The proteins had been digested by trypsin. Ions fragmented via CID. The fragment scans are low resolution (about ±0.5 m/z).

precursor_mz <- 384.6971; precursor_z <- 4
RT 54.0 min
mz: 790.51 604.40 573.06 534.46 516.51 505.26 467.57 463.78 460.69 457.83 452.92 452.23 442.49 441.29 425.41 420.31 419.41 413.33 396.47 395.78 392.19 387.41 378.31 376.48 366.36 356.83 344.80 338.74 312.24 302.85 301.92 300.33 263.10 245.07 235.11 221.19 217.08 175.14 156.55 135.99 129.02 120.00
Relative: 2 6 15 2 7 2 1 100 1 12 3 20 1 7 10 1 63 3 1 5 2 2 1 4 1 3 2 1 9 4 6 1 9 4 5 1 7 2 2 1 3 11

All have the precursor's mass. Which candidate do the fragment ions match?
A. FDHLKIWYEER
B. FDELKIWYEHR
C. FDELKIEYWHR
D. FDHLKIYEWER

B = FDELKIWYEHR.

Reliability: 99%
Peak assignments: 120.00 immonium F | 235.11 a2+ | 245.07 b2-H2O+ | 263.10 b2+ | 301.92 y6+++ | 312.24 y2+ | 395.78 y5++ | 419.41 y9-H2O+++ | 425.41 y9+++ | 441.29 y3+ | 442.49 y3+ isotope | 452.23 y6++ | 457.83 b7-H2O++ or y10-H2O+++ | 463.78 y10+++ | 516.51 y7++ | 573.06 y8++ | 604.40 y4+